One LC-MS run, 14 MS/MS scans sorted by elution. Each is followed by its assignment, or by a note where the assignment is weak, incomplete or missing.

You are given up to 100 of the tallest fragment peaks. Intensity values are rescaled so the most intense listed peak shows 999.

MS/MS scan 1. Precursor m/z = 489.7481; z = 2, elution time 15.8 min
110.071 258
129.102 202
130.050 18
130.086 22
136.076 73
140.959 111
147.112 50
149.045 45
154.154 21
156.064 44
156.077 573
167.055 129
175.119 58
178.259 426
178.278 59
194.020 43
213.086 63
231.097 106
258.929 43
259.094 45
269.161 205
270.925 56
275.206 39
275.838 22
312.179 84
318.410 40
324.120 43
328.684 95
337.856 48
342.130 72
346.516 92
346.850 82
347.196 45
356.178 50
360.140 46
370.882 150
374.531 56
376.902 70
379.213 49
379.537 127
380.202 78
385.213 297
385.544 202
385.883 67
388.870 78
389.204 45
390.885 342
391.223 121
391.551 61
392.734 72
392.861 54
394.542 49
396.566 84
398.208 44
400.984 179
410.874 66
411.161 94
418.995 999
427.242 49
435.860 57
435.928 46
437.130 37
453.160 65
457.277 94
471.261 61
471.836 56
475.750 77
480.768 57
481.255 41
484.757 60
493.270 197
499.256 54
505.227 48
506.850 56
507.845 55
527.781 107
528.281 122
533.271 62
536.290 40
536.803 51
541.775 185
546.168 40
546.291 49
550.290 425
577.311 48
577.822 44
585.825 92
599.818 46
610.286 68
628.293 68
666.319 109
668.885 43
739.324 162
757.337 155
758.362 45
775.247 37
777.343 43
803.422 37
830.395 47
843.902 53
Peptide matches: unidentified

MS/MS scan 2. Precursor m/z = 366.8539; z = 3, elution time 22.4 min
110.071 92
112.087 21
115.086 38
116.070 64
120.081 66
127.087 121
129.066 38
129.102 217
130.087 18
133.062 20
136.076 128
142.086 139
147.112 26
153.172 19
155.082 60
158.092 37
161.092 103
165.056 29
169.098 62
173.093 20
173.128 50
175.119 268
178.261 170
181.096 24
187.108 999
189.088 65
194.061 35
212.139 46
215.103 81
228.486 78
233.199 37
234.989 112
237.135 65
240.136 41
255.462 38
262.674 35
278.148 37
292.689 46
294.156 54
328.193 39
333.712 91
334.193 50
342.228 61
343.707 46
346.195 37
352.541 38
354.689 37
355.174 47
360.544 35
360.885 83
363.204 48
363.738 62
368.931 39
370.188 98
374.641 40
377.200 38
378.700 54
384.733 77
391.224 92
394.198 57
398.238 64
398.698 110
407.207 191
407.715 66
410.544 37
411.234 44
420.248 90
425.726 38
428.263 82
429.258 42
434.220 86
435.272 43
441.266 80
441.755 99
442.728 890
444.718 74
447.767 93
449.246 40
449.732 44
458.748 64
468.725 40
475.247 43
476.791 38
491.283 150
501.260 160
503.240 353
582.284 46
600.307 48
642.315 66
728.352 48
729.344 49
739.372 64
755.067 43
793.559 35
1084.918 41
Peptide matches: {"DVAGPRPCQR": 0.98}
Ion assignments: 175.119 y1; 503.240 y4; 378.700 y6++; 407.207 y7++; 442.728 y8++; 215.103 b2; 158.092 y1-NH3; 642.315 y5-NH3; 739.372 y6-NH3; 370.188 y6-NH3++; 434.220 y8-NH3++; 187.108 a2; 582.284 int. PRPCQ; 112.087 Imm-R-NH3

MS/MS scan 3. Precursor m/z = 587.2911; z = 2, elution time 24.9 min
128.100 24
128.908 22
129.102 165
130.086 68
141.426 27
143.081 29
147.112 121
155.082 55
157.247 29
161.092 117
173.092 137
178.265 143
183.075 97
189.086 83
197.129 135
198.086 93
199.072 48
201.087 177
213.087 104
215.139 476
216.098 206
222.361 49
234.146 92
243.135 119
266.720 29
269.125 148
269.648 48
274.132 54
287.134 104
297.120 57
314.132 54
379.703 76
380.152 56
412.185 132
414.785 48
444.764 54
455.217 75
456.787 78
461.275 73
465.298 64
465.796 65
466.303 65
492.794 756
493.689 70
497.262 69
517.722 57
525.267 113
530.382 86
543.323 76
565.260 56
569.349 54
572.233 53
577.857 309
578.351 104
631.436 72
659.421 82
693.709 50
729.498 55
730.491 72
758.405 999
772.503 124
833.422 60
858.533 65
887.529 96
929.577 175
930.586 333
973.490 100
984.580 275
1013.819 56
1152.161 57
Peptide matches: {"EASQPAENISK": 0.90}
Ion assignments: 147.112 y1; 234.146 y2; 461.275 y4; 758.405 y7; 379.703 y7++; 973.490 y9; 201.087 b2; 129.102 y1-H2O; 130.086 y1-NH3; 183.075 b2-H2O; 173.092 a2; 269.125 int. ASQ-H2O; 287.134 int. ASQ; 412.185 int. PAEN; 525.267 int. PAENI
Another precursor seems to contribute: STPDLEVRKK (2+), giving 189.086 b2; 659.421 y5; 772.503 y6; 887.529 y7; 984.580 y8

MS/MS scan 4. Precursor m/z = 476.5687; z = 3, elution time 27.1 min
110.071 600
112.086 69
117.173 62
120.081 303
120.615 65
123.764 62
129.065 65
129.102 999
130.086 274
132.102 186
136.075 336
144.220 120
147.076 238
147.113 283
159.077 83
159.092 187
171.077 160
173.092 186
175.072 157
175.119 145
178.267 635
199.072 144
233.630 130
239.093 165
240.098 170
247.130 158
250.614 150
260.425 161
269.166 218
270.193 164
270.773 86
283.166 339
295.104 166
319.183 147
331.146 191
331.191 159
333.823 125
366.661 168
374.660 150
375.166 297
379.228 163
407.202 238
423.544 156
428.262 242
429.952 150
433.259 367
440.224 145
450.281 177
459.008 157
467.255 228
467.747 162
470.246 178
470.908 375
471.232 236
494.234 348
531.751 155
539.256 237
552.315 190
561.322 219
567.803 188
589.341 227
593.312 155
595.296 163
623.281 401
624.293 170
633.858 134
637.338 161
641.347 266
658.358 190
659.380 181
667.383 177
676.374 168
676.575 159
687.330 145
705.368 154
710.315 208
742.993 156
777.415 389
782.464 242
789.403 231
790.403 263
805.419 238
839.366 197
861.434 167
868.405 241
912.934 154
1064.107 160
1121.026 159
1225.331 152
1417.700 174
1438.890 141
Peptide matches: {"RSYSESEKQWK": 0.95}
Ion assignments: 147.113 y1; 589.341 y4; 805.419 y6; 407.202 b3; 494.234 b4; 623.281 b5; 710.315 b6; 839.366 b7; 129.102 y1-H2O; 130.086 y1-NH3; 539.256 b9-H2O++; 112.086 Imm-R-NH3; 136.075 Imm-Y; 159.092 Imm-W

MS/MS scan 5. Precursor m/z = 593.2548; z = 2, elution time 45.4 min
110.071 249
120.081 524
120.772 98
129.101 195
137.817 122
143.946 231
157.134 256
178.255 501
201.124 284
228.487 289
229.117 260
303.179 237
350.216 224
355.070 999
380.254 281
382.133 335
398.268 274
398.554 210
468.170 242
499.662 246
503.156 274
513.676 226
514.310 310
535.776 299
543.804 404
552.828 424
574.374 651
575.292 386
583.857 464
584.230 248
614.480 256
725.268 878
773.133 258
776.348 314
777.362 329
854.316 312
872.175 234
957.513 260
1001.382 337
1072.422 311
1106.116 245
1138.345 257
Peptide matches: no peptide assigned

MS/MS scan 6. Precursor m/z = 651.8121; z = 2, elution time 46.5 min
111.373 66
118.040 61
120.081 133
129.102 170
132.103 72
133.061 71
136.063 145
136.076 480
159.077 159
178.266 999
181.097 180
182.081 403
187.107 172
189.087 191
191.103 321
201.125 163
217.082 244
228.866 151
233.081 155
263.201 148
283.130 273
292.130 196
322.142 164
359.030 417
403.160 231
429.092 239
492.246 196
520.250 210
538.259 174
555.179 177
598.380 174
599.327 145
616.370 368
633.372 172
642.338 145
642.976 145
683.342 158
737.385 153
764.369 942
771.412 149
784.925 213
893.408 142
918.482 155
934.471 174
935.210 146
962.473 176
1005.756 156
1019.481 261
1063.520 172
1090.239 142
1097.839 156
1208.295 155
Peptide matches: unknown

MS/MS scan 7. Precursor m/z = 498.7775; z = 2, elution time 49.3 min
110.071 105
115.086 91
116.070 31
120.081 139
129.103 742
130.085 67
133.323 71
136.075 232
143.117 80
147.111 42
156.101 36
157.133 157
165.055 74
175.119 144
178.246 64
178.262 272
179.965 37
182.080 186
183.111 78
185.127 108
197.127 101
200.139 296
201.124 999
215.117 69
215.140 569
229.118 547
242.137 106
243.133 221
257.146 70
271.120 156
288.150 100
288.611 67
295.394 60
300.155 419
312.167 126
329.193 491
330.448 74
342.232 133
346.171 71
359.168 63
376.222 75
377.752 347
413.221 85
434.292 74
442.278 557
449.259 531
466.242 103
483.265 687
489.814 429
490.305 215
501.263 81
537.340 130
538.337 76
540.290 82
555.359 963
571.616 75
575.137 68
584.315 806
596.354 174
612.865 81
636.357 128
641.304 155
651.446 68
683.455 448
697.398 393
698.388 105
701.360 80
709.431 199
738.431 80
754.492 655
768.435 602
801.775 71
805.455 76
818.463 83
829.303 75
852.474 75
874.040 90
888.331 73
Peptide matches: {"DIAITPPNR": 0.95}
Ion assignments: 175.119 y1; 483.265 y4; 242.137 y4++; 584.315 y5; 697.398 y6; 768.435 y7; 229.118 b2; 300.155 b3; 466.242 y4-NH3; 201.124 a2

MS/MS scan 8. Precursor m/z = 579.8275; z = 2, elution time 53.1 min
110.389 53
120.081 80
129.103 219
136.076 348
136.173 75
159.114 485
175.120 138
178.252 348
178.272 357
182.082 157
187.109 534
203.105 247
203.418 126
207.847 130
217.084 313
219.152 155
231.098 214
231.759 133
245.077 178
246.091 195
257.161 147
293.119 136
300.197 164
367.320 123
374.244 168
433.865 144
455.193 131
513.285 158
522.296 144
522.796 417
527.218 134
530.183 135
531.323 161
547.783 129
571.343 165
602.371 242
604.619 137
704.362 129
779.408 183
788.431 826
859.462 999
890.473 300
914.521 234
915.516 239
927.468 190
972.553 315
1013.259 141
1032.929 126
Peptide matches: {"SVIAGEAVASVR": 0.95}
Ion assignments: 175.120 y1; 531.323 y5; 602.371 y6; 788.431 y8; 859.462 y9; 972.553 y10; 187.109 b2; 300.197 b3; 257.161 y2-NH3; 159.114 a2

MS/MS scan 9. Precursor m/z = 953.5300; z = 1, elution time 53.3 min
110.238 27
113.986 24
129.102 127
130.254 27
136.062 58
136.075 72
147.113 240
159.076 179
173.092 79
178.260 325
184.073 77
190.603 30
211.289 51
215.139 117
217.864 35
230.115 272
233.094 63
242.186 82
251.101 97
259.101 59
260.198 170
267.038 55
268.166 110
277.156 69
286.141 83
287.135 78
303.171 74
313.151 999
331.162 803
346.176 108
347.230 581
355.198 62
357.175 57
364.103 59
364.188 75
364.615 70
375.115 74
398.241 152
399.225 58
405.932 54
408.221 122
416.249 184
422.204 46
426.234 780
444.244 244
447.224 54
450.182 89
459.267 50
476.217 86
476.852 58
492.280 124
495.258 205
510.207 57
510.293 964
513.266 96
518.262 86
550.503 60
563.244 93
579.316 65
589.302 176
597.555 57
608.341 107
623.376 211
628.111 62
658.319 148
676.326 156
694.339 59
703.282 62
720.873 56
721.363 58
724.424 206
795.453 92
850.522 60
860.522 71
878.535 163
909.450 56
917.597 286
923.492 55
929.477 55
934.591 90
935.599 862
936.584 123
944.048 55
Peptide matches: {"GTTAIYSLK": 0.60, "GTTAYISLK": 0.15}
Two adjacent residues could be the other way round.
Ion assignments (first sequence): 147.113 y1; 260.198 y2; 347.230 y3; 510.293 y4; 623.376 y5; 795.453 y7; 159.076 b2; 331.162 b4; 444.244 b5; 694.339 b7; 129.102 y1-H2O; 242.186 y2-H2O; 492.280 y4-H2O; 313.151 b4-H2O; 426.234 b5-H2O; 589.302 b6-H2O; 676.326 b7-H2O; 416.249 a5; 173.092 int. TA; 233.094 int. YS-H2O; 251.101 int. YS; 277.156 int. IY; 346.176 int. IYS-H2O; 364.188 int. IYS; 136.075 Imm-Y

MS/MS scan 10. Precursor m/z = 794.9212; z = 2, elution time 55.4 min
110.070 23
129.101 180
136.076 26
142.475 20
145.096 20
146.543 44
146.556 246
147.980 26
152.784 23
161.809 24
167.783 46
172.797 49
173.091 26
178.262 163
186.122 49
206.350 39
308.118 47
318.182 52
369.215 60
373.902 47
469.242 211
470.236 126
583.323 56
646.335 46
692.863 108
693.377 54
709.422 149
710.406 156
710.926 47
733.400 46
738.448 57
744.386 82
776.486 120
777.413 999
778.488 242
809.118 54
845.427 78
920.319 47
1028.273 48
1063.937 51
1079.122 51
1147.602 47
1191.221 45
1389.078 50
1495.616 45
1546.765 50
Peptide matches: no peptide assigned

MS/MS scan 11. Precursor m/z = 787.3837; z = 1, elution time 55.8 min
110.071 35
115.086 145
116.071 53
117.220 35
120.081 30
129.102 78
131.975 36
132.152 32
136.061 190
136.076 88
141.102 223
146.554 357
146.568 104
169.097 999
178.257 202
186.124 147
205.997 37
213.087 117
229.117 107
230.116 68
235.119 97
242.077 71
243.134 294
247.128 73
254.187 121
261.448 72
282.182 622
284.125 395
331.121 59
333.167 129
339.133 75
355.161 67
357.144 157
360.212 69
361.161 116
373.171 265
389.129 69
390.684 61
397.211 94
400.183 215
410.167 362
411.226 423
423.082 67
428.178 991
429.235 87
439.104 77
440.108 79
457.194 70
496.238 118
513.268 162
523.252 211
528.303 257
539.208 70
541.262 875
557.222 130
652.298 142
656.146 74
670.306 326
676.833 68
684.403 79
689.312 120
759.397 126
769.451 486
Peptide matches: {"GSDPAIEV": 0.90}
Ion assignments: 247.128 y2; 360.212 y3; 528.303 y5; 357.144 b4; 428.178 b5; 541.262 b6; 670.306 b7; 229.117 y2-H2O; 339.133 b4-H2O; 410.167 b5-H2O; 523.252 b6-H2O; 652.298 b7-H2O; 400.183 a5; 513.268 a6; 282.182 int. PAI; 284.125 int. DPA; 397.211 int. DPAI; 411.226 int. PAIE

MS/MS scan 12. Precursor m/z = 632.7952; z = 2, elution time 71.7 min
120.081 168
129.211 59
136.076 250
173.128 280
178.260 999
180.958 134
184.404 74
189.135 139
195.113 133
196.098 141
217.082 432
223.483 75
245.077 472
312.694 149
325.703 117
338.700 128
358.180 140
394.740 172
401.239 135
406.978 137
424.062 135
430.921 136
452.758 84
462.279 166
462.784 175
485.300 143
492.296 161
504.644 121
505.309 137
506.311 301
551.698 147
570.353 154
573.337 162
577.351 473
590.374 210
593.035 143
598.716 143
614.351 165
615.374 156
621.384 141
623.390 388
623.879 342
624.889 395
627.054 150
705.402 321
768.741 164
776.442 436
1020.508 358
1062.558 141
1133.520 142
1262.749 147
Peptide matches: {"DEDEAQAFRAL": 0.95}
Ion assignments: 506.311 y4; 577.351 y5; 705.402 y6; 776.442 y7; 1020.508 y9; 245.077 b2; 217.082 a2; 120.081 Imm-F

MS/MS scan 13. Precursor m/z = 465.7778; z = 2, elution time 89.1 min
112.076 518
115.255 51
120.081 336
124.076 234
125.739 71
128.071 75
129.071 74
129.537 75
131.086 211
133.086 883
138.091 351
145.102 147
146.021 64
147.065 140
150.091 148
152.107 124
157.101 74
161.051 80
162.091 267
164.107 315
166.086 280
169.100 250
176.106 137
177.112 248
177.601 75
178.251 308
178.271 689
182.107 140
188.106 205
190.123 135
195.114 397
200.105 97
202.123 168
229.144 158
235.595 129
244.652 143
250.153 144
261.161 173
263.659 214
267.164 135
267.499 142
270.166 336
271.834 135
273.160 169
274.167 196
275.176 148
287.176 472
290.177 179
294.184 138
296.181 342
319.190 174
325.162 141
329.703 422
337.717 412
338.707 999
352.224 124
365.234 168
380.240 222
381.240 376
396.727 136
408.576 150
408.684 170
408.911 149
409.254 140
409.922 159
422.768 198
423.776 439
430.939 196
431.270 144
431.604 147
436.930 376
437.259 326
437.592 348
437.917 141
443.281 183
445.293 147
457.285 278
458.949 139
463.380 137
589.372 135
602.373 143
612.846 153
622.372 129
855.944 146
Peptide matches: unidentified

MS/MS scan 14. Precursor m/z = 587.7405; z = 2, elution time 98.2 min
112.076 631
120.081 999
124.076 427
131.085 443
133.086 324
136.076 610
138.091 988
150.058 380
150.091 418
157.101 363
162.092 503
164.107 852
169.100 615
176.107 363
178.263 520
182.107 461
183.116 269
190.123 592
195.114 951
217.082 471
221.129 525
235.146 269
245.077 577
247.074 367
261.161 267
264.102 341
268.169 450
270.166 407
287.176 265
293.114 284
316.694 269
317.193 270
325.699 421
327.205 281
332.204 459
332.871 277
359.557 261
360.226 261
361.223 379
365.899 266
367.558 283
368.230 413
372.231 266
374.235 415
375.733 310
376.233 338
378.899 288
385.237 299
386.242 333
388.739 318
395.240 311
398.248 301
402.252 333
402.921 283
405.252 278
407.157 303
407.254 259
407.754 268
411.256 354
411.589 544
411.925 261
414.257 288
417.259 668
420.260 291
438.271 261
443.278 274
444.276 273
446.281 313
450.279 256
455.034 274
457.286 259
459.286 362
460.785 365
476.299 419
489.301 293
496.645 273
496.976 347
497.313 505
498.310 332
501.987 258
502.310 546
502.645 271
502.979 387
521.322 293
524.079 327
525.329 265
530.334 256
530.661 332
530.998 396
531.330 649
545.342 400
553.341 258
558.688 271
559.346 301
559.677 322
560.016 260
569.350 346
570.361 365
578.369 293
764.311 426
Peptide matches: {"DEYENLFNM": 0.45}
Ion assignments: 150.058 y1; 264.102 y2; 245.077 b2; 764.311 b6; 247.074 y2-NH3; 217.082 a2; 120.081 Imm-F; 136.076 Imm-Y

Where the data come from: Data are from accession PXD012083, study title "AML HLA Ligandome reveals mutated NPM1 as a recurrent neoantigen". The sample originates from Homo sapiens. Experimental condition: clinical group: acute myeloid leukemia; extract: HLA-bound peptides (immunoprecipitation). No protease was used to prepare these peptides. Method used for fragmentation: HCD.